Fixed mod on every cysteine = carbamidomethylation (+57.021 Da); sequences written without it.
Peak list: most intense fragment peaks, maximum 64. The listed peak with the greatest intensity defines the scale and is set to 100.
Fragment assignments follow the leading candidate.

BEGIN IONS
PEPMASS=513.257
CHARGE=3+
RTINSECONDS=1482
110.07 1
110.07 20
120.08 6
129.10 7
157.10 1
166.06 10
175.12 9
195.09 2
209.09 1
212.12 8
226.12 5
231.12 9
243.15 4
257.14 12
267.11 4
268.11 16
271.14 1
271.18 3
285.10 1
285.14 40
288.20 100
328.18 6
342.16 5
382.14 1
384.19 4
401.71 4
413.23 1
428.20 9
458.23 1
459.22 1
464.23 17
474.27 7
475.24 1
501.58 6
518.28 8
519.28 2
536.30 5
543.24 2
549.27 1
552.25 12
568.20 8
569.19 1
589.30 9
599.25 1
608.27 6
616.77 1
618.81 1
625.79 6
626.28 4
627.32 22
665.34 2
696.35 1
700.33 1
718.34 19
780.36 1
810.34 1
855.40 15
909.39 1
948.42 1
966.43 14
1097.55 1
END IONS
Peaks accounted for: y1 +R (175.12) | y2 +I (288.20) | y4 +AD (474.27) | y5 +D (589.30) | y6 +E (718.34) | y7 +H (855.40) | y7^2 (428.20) | y9 +NK (1097.55) | y9^2 (549.27) | y11^2 +GV (627.32) | y12^3 +H (464.23) | b2 +FH (285.14) | b3 +G (342.16) | b8^2 (475.24) | b11^2 +DAD (625.79) | y2-NH3 (271.18) | y6-H2O (700.33) | y11-NH3^2 (618.81) | b7-H2O^2 (401.71) | b11-H2O^2 (616.77) | a2 (257.14) | internal GV-CO (129.10) | internal GV (157.10) | internal HG (195.09) | internal NK (243.15) | internal HE (267.11) | internal GVN (271.14) | internal HED (382.14) | Imm-H (110.07) | Imm-F (120.08)
Suggested sequence: FHGVNKHEDADIR, near certain, 99%
Modified residues: none
Elemental formula: C66H100N22O21
Theoretical neutral mass: 1536.7433 Da
Cleavages seen: 10 of 12
Species: Homo sapiens
Stretches of unproven order: N5-K6, A10-D11

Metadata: Species sampled: Homo sapiens. Fragmentation technique: HCD.